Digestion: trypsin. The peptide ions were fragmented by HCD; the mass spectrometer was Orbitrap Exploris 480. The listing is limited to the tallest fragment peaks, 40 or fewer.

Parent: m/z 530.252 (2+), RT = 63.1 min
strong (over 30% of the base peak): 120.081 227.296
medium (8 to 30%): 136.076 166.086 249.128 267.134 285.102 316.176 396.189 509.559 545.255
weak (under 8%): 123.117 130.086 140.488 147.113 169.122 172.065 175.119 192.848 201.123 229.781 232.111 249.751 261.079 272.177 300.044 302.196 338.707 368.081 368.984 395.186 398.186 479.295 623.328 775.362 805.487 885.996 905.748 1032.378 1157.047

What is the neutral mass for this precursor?
1058.489 Da, from (m/z − 1.00728) × 2.

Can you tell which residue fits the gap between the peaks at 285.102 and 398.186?
The gap equals 113.084 and corresponds to leucine or isoleucine (L/I), which has a residue mass of 113.084.

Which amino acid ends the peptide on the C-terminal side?
Phenylalanine, symbol F.

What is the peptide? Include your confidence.
1) M[+15.9949]HIFFTTF (0.95)

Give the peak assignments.
166.086: y1 | 267.134: y2 | 285.102: b2 | 398.186: b3 | 545.255: b4 | 775.362: b6-H2O | 396.189: int FFT | 120.081: Imm-F

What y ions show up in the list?
y1 and y2.

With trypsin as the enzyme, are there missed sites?
No, none.

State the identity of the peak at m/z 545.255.
Peak m/z 545.255 -> b4: the first 4 residues (MHIF), charge 1+.

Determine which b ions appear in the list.
b2, b3 and b4.